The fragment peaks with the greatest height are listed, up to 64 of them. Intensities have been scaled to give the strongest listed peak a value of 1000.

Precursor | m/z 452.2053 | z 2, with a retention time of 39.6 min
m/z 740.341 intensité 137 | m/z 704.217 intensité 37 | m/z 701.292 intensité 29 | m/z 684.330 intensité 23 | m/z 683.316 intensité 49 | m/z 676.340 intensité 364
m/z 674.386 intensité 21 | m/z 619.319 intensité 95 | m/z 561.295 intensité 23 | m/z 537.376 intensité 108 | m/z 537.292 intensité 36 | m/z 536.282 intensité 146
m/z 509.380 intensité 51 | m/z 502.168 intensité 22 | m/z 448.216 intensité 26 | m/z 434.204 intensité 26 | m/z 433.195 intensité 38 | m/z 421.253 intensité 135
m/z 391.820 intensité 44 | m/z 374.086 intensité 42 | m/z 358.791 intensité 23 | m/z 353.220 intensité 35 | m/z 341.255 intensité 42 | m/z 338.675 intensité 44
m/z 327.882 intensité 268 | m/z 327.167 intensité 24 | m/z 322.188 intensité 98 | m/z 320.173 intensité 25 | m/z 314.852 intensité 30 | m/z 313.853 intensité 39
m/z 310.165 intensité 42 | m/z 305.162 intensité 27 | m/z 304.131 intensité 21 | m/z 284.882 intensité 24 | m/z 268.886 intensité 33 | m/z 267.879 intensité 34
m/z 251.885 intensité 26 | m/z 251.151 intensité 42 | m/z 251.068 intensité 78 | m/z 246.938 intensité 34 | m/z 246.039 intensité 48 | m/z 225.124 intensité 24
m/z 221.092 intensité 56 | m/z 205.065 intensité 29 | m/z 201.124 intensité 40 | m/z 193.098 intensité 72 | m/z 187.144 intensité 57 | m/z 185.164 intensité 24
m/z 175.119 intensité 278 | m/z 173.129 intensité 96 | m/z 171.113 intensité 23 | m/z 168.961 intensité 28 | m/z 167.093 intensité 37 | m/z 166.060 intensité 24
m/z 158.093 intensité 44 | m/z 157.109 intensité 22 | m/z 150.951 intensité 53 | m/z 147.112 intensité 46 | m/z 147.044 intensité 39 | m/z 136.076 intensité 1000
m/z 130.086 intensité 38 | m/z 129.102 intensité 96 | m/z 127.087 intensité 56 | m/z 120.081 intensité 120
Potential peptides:
1) YGM[+15.9949]DVFR - secure, 99%
PTMs: oxidation on M3 | Chemical formula: C40H58N10O12S | Monoisotopic mass: 902.3956 Da | Error: +0.5 ppm | Bond coverage: 6 of 6 | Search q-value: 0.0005 | Source protein: Pyruvate carboxylase (PTSG_12562, F2UEH3) | Species: Salpingoeca rosetta
Fragment annotation:
175.119: y1
322.188: y2
421.253: y3
536.282: y4
683.316: y5
740.341: y6
221.092: b2
157.109: y1-18
158.093: y1-17
305.162: y2-17
619.319: y5-64
676.340: y6-64
304.131: b3-64
193.098: a2
205.065: int GM[+15.9949]
120.081: imm F
136.076: imm Y

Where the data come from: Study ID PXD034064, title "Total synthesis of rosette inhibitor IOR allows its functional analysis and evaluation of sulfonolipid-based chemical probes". The proteins had been digested by trypsin.